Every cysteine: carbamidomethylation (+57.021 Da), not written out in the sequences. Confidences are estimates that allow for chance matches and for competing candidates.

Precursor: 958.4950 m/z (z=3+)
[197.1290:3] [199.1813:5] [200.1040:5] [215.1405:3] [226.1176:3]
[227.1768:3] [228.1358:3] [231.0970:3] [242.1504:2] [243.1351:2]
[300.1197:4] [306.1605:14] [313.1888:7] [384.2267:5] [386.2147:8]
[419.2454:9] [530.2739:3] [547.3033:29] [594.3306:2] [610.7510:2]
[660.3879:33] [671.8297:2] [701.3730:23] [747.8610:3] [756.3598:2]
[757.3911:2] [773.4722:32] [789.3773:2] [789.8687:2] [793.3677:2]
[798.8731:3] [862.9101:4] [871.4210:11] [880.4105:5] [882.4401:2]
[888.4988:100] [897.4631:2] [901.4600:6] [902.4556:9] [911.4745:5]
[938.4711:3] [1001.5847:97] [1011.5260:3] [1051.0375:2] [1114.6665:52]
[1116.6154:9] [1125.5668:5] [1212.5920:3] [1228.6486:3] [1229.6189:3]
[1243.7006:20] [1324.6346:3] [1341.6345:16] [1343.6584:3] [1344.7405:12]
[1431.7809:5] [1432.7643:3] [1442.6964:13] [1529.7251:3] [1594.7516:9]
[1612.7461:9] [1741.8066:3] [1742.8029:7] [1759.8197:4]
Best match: LAQANIYHVDSETSTEILDLIQLMR, very high, 99%
Modified residues: none; Precursor error: -0.3 ppm; Bonds covered: 17 of 24; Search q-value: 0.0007; Protein: Vitellogenin 3, phosvitinless isoform X1 (vtg3, A0AC58GPD5); Position in protein: 329-353
Fragment ions: 199.1813: int IL-CO; 200.1040: int AQ; 215.1405: int EI-CO; 227.1768: int IL; 228.1358: int NI; 231.0970: int ET; 242.1504: int IQ; 243.1351: int EI; 306.1605: y2; 313.1888: b3; 384.2267: b4; 419.2454: y3; 530.2739: y4-NH3; 547.3033: y4; 594.3306: b6-NH3; 660.3879: y5; 756.3598: b14-H2O^2+; 757.3911: b7-NH3; 773.4722: y6; 880.4105: b16^2+; 888.4988: y7; 911.4745: b8; 1001.5847: y8; 1114.6665: y9; 1125.5668: b10; 1212.5920: b11; 1243.7006: y10; 1324.6346: b12-NH3; 1341.6345: b12; 1431.7809: y12; 1442.6964: b13; 1529.7251: b14; 1612.7461: b15-H2O; 1741.8066: b16-H2O; 1742.8029: b16-NH3; 1759.8197: b16

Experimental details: Sample organism: Danio rerio. The study asks how Notch signaling affects bone regeneration after mandibular injury in zebrafish, using pharmacological Notch inhibition and conditional transgenic Notch stimulation. Proteomics of the regenerating mandible tissue was used to examine how Notch shapes the metabolic landscape of the callus. The sample: material: regenerating mandible tissue. Digest: trypsin. The instrument was Q Exactive HF. Processing: isotope clusters collapsed and converted to charge 1; other peaks left as measured.